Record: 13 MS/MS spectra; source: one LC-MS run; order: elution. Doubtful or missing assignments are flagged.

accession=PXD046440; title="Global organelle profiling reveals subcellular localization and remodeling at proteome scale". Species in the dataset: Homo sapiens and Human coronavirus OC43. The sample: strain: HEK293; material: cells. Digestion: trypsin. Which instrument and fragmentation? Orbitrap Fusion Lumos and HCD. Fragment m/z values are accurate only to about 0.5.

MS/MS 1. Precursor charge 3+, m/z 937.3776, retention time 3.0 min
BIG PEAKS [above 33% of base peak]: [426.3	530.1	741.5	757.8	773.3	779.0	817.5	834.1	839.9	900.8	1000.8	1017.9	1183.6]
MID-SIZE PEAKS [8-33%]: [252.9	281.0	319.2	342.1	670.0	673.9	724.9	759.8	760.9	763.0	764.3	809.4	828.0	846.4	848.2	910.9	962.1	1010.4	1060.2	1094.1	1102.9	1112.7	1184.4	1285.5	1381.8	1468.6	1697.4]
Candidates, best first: {"GSGGGQGSNGQGSSSHSSGGNQC[+57.0215]SGEGQGSR picked at isotope +1": "low"}
Fragment assignments: {"y3": 319.2, "y5++": 252.9, "y17++": 846.4, "y20++": 962.1, "y23+++": 741.5, "y25++": 1183.6, "b24++": 1060.2, "y23-NH3++ or y23-H2O++": 1102.9}

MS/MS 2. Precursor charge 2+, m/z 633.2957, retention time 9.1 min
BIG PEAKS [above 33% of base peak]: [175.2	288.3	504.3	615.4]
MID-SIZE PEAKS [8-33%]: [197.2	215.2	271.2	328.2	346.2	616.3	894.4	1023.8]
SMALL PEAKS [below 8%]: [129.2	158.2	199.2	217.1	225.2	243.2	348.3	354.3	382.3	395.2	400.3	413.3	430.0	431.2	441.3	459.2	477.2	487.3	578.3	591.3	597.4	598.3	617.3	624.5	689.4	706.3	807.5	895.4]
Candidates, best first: {"Q[+0.9840]LESTQTESNK": "very high"}
Calculated mass: 1264.5783 Da
Cleavages seen: 7 of 10
Order not shown by the fragments: Q1-L2, S9-K11
Fragment assignments: {"y3": 348.3, "y4": 477.2, "y5": 578.3, "y6": 706.3, "y7": 807.5, "y8": 894.4, "y9": 1023.8, "y1-H2O": 129.2, "y6-NH3": 689.4, "b2-H2O": 225.2, "b3-H2O": 354.3, "b4-H2O": 441.3, "a2": 215.2, "precursor-H2O++": 624.5, "y8 M+1": 895.4}

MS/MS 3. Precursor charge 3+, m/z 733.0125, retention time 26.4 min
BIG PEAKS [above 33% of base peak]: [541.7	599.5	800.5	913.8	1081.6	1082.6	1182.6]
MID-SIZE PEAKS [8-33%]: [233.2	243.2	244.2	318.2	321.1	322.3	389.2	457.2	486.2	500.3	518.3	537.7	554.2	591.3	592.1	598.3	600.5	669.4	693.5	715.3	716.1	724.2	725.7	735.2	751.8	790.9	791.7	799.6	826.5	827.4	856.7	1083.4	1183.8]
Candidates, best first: {"DQQNLPYGVTPASPSGHSQ[+0.9840]GR": "high"}
Calculated mass: 2196.0196 Da
Cleavages seen: 9 of 20
Order not shown by the fragments: D1-Q3, Y7-V9, P11-A12, S15-R21
Fragment assignments: {"y8": 826.5, "y9++": 457.2, "y11": 1081.6, "y11++": 541.7, "y12": 1182.6, "y12++": 592.1, "y15++": 751.8, "y17++": 856.7, "y18++": 913.8, "b4": 486.2, "b5": 599.5, "b14++": 735.2, "y16-H2O++": 790.9, "b11-H2O++": 598.3, "b5 M+1": 600.5, "y11 M+1": 1082.6, "y12 M+1": 1183.8}

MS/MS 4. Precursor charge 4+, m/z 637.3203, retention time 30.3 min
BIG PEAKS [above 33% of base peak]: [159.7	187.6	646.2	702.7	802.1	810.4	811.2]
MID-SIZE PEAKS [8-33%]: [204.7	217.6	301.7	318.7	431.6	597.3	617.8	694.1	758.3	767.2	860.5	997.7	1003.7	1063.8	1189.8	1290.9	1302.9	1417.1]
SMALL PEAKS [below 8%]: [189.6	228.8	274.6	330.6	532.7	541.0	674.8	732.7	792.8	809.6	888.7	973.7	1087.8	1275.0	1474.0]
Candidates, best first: no reliable match

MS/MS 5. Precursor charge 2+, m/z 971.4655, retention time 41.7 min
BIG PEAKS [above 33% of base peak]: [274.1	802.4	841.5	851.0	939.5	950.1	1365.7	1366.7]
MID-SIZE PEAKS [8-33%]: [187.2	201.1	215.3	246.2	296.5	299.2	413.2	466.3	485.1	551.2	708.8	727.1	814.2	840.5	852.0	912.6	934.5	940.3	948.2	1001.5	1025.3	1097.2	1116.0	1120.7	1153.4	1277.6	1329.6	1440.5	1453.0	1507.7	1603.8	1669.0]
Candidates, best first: {"LC[+57.0215]SESPDN[+0.9840]VVSTTGFSIK": "moderate"}
Fragment assignments: {"y5": 551.2, "y8": 840.5, "y9": 939.5, "y11": 1153.4, "y13": 1365.7, "y14": 1453.0, "y14++": 727.1, "y16": 1669.0, "b2": 274.1, "a2": 246.2, "y9 M+1": 940.3, "y13 M+1": 1366.7}

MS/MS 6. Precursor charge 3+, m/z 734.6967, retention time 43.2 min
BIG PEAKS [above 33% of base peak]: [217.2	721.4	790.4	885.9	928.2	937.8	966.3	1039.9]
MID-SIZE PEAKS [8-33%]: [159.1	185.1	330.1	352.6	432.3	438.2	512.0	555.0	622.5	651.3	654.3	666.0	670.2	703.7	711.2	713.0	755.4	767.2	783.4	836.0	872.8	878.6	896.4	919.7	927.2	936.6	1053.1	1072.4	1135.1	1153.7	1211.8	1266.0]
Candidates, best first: {"SEIQVLEHLN[+0.9840]TTDPNSTFR": "low", "SEIQVLEHLNTTDPNSTFR picked at isotope +1": "very low"}
Fragment assignments, assuming the first: {"y6": 721.4, "y10": 1153.7, "y13++": 767.2, "y13+++": 512.0, "y15++": 872.8, "b2": 217.2, "b3": 330.1, "b6": 670.2, "b8": 936.6, "b11": 1266.0, "y16-H2O++": 928.2, "b8-NH3 or y8-H2O": 919.7}

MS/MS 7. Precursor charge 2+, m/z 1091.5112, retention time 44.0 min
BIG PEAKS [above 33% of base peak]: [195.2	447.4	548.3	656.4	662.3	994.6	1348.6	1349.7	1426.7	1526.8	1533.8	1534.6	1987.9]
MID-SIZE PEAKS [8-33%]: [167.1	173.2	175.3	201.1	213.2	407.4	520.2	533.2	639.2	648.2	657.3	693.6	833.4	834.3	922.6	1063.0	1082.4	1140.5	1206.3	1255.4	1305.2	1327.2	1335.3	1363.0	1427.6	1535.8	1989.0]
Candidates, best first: {"GHPDLQGQPAEEIFESVGDR picked at isotope +1": "moderate", "GHPDLQGQ[+0.9840]PAEEIFESVGDR": "very low"}
Fragment assignments, assuming the first: {"y1": 175.3, "y5": 533.2, "y6": 662.3, "y8": 922.6, "y12": 1348.6, "y14": 1533.8, "b2": 195.2, "b4": 407.4, "b5": 520.2, "b6": 648.2, "b8": 833.4, "a2": 167.1, "y14 M+1": 1534.6}

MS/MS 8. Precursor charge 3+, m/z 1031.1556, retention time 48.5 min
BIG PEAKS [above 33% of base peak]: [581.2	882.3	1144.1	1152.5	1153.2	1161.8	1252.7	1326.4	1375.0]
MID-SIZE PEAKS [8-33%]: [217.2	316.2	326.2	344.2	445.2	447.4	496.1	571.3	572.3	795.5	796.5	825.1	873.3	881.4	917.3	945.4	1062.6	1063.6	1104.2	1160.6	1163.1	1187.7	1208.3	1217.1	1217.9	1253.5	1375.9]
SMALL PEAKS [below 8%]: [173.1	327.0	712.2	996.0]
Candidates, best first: {"DGGNPFAEPSELDNPFQDPAVIQ[+0.9840]HRPSR": "very low", "DGGNPFAEPSELDNPFQ[+0.9840]DPAVIQHRPSR": "very low"}
Fragment assignments, assuming the first: {"y10": 1161.8, "y10++": 581.2, "y14++": 825.1, "y15++": 882.3, "y17++": 996.0, "y19++": 1104.2, "y20++": 1152.5, "y21++": 1217.1, "y22++": 1252.7, "y23++": 1326.4, "y24++": 1375.0, "b2": 173.1, "b4": 344.2, "y21-H2O++": 1208.3, "b4-H2O": 326.2, "b6-NH3": 571.3, "a4": 316.2}

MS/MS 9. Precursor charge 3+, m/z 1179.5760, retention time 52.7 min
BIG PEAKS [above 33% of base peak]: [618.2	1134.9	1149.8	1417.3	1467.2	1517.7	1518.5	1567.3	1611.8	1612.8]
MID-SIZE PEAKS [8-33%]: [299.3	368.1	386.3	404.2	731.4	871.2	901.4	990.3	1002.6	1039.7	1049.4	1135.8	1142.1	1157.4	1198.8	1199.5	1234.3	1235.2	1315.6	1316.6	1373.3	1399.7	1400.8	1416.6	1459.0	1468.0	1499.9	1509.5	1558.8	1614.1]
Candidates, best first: {"SSTGAVTTSNYANWVQ[+0.9840]EKPDHLFTGLIGGTNNR": "low", "SSTGAVTTSN[+0.9840]YANWVQEKPDHLFTGLIGGTNNR": "very low"}
Fragment assignments, assuming the first: {"y6": 618.2, "y7": 731.4, "y9": 901.4, "y10": 1002.6, "y11": 1149.8, "y13": 1399.7, "y15": 1611.8, "y19++": 1049.4, "y20++": 1142.1, "y21++": 1199.5, "y24++": 1373.3, "y25++": 1416.6, "y26++": 1467.2, "y28++": 1567.3, "b5": 404.2, "b5-H2O or y3-NH3": 386.3, "y27++ or b29++": 1517.7, "y13 M+1": 1400.8, "y15 M+1": 1612.8}

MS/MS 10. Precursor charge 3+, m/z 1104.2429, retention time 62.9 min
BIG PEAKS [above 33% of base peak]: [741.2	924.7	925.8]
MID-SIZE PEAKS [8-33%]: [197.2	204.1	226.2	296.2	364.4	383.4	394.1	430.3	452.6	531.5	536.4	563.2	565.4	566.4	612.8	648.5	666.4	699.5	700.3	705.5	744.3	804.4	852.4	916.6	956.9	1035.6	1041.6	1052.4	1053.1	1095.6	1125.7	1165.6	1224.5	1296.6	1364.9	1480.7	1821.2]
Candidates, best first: {"VPVVGITPSQM[+15.9949]VANAFC[+57.0215]SAAQLQPQPATLLGK picked at isotope +1": "moderate", "VPVVGITPSQM[+15.9949]VAN[+0.9840]AFC[+57.0215]SAAQLQPQPATLLGK": "very low", "VPVVGITPSQM[+15.9949]VANAFC[+57.0215]SAAQ[+0.9840]LQPQPATLLGK": "very low"}
Fragment assignments, assuming the first: {"y2": 204.1, "y4": 430.3, "y5": 531.5, "y7": 699.5, "y9": 924.7, "y11": 1165.6, "b2": 197.2, "b3": 296.2, "b6": 565.4, "b7": 666.4, "b11": 1125.7, "b14++": 705.5, "b15": 1480.7, "b15++": 741.2, "y10-NH3": 1035.6, "b7-H2O": 648.5, "y13 or y26-NH3++": 1364.9, "y7 M+1": 700.3, "y9 M+1": 925.8}

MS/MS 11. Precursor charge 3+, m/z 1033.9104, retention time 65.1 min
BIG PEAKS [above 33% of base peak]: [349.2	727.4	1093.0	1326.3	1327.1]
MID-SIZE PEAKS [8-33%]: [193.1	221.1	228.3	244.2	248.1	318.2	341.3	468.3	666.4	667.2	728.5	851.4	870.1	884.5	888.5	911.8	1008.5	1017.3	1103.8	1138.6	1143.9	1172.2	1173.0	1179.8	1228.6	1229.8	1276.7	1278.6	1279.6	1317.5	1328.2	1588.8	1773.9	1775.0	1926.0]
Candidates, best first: {"GYQVPVLGTPSLLGQ[+0.9840]SLLHGQLIPTTGPVR": "low", "GYQVPVLGTPSLLGQSLLHGQ[+0.9840]LIPTTGPVR": "very low"}
Fragment assignments, assuming the first: {"y7": 727.4, "y11": 1138.6, "y15": 1588.8, "y17": 1775.0, "y17++": 888.5, "y21++": 1093.0, "y22++": 1143.9, "y23++": 1172.2, "y24++": 1228.6, "y25++": 1278.6, "y26++": 1327.1, "b2": 221.1, "b3": 349.2, "a2": 193.1, "y7 M+1": 728.5}

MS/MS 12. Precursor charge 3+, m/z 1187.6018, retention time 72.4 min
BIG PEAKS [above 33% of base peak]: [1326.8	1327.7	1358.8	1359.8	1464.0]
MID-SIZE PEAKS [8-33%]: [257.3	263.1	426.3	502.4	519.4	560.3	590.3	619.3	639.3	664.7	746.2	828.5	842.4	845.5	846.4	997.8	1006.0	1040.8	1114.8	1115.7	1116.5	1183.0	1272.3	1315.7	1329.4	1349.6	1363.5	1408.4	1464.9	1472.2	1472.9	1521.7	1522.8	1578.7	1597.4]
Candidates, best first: {"YVQQVQVSC[+57.0215]FN[+0.9840]ELEVC[+57.0215]IHPDGVIPVLTFLR": "very low"}
Fragment assignments: {"y10": 1114.8, "y12": 1326.8, "y13": 1464.0, "y24++": 1408.4, "y25++": 1472.2, "y26++": 1521.7, "b2": 263.1, "b6": 746.2, "b4-NH3": 502.4, "b13-H2O": 1578.7, "a5": 590.3, "b4 or y4-NH3": 519.4, "y7-NH3 or b7-NH3": 828.5, "y7 or b7": 845.5, "b17-H2O++ or y9-NH3": 1040.8, "b23-H2O++ or y23-H2O++": 1349.6, "y23++ or b23++": 1358.8, "y13 M+1": 1464.9}

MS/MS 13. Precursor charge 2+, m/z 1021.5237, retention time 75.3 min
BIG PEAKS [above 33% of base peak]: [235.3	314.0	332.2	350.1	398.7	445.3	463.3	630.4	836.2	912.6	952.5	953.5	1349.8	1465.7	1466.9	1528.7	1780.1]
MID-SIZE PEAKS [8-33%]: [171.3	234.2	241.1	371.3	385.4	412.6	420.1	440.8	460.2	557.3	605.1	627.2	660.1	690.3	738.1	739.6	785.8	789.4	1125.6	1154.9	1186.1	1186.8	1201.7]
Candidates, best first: no reliable match